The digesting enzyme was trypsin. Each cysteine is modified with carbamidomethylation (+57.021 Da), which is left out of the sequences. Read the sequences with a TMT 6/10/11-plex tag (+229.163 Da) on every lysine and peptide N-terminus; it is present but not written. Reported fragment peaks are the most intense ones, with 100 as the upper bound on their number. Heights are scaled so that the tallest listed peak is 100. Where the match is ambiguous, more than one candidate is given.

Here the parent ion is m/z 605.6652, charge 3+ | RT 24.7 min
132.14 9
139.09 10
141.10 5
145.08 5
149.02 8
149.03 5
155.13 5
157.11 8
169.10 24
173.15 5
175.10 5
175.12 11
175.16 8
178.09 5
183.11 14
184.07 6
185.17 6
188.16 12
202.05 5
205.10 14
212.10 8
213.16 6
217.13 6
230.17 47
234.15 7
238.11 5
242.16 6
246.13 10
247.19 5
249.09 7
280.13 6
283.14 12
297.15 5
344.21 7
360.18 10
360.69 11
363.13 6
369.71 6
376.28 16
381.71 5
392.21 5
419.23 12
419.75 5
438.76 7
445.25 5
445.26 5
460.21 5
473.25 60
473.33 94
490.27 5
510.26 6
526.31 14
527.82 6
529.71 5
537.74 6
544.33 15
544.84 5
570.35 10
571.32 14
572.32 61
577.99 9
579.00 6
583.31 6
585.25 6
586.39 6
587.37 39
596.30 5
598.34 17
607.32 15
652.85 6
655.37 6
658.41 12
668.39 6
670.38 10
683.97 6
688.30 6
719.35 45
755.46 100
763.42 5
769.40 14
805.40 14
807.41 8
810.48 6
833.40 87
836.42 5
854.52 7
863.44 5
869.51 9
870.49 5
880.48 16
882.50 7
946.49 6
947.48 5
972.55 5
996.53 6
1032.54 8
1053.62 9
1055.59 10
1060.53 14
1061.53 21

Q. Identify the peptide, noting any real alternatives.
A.
#1 NEVM(+15.99)NLNPANPK, probability 99%

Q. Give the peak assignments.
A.
- 169.10: internal PA
- 212.10: internal NP
- 230.17: whole tag
- 283.14: internal NPA
- 344.21: b1
- 369.71: y5-17^2
- 376.28: y1
- 445.26: a2
- 473.25: b2
- 473.33: y2
- 544.33: a3
- 570.35: y3-17
- 572.32: b3
- 587.37: y3
- 658.41: y4
- 719.35: b4
- 755.46: y5
- 769.40: b5-64
- 805.40: a5
- 833.40: b5
- 869.51: y6
- 946.49: b6
- 996.53: b7-64
- 1060.53: b7

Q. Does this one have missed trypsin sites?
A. No missed sites.

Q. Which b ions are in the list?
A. b1, b2, b3, b4, b5, b6 and b7.

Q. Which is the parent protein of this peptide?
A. transketolase (HaLaN_17110, A0A699ZBN7, Haematococcus lacustris), residues 89 to 100.